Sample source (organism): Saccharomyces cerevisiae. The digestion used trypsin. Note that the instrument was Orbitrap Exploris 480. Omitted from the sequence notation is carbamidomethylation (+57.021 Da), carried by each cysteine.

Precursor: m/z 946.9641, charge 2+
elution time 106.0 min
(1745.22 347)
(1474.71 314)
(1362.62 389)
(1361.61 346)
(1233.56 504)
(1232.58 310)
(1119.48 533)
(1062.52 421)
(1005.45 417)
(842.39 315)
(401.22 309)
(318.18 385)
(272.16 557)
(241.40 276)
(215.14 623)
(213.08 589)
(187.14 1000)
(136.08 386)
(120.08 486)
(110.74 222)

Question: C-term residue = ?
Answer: The residue is arginine (R).

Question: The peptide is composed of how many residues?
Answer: 15 residues in total.

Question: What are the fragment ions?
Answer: 842.39 is y(6)+, 1005.45 is y(7)+ +Y, 1119.48 is y(8)+ +N, 1232.58 is y(9)+ +L, 1361.61 is y(10)+ +E, 1474.71 is y(11)+ +L, 215.14 is b(2)+ +TL, 272.16 is b(3)+ +G, 401.22 is b(4)-H2O+, 187.14 is a(2)+, 120.08 is Imm-F, 136.08 is Imm-Y, 1362.62 is y(10)+ isotope

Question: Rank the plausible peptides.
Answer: TLGFLELNYFNNYER (99%)

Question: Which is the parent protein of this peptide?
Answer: Protein MSS2, mitochondrial (MSS2, P40990), residues 265 to 279.

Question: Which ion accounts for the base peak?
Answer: m/z 187.14 represents a(2)+, namely the first 2 residues (TL), charge 1+, minus CO.